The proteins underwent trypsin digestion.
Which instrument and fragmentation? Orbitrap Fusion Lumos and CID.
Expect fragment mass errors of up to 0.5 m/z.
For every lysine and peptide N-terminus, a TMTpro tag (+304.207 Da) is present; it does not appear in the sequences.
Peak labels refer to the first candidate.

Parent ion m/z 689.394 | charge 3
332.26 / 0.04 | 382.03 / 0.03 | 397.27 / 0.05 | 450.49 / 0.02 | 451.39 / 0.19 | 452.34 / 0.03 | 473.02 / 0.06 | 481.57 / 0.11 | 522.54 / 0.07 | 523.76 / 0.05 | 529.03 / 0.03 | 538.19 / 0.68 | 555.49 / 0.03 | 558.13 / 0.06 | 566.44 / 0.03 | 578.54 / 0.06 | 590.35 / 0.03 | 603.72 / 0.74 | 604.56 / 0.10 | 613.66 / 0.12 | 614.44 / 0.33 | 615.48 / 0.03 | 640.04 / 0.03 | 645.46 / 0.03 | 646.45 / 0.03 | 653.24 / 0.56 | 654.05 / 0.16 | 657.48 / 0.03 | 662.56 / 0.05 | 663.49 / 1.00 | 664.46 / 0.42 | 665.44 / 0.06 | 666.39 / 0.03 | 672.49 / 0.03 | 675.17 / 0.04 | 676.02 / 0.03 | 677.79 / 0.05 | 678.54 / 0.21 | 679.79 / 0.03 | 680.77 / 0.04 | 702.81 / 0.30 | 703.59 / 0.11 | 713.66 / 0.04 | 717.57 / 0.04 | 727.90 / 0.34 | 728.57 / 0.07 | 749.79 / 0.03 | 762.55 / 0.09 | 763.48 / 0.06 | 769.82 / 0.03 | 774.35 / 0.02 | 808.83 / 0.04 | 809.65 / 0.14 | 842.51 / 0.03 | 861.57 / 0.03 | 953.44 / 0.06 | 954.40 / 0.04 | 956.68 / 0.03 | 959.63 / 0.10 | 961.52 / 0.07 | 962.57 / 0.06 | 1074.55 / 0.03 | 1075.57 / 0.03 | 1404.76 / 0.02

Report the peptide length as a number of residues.
It has 13 residues.

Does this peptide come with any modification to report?
No, there is none to report.

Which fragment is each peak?
y(3)^2 (332.26); y(1) (451.39); y(1) isotope (452.34); b(6)^2 (481.57); b(7)^2 (538.19); y(2) (566.44); b(8)^2 (603.72); y(3)-H2O (645.46); y(3)-NH3 (646.45); b(9)^2 (653.24); y(3) (663.49); y(3) isotope (664.46); b(10)^2 (702.81); b(4) (717.57); y(4) (762.55); y(5) (861.57); b(6) (961.52)

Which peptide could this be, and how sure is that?
* LDAIEDLMVVPDK [99%]

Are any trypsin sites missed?
None were missed.

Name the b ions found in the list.
b4, b6, b7, b8, b9 and b10.

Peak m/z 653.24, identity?
The peak at m/z 653.24 is b(9)^2: the first 9 residues (LDAIEDLMV), charge 2+.

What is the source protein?
DNA mismatch repair protein Msh6 (MSH6, P52701), residues 792 to 804.